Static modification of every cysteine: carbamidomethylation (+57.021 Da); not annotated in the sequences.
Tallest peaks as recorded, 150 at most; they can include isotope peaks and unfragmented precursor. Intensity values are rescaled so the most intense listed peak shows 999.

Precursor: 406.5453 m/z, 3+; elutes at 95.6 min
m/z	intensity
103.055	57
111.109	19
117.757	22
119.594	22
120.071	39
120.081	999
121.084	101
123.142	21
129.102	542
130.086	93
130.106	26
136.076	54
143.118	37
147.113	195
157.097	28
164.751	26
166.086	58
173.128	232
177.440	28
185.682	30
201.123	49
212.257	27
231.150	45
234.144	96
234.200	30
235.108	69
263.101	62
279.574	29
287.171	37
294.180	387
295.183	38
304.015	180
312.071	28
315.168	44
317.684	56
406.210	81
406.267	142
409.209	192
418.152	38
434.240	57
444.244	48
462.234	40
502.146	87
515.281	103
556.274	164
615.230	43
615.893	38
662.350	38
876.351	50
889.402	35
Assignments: [(147.11, "y1 +K"), (294.18, "y2 +F"), (409.21, "y3 +D"), (556.27, "y4 +F"), (889.40, "y7 +DAF"), (201.12, "b2 +SL"), (444.24, "b4 +KD"), (515.28, "b5 +A"), (662.35, "b6 +F"), (129.10, "y1-H2O"), (130.09, "y1-NH3"), (173.13, "a2"), (235.11, "int FD-CO"), (263.10, "int FD"), (315.17, "int KDA"), (462.23, "int KDAF"), (120.08, "imm. F"), (121.08, "imm. F 13C"), (130.11, "y1-H2O 13C"), (295.18, "y2 13C")]
Peptide call: SLKDAFFDFK (prob. 99%)
PTMs: none
Formula: C59H84N12O16
Intensity explained: 70%
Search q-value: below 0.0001
Protein's organism: Helicobacter cinaedi
Order not fixed by the main ion series: S1-L2

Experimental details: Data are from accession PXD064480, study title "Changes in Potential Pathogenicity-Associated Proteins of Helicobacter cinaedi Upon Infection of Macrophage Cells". The sample under study is from Helicobacter cinaedi CCUG 18818 = ATCC BAA-847. Sample conditions: strain: ATCC BAA-847. Protease used: trypsin. The instrument in this experiment was Q Exactive HF.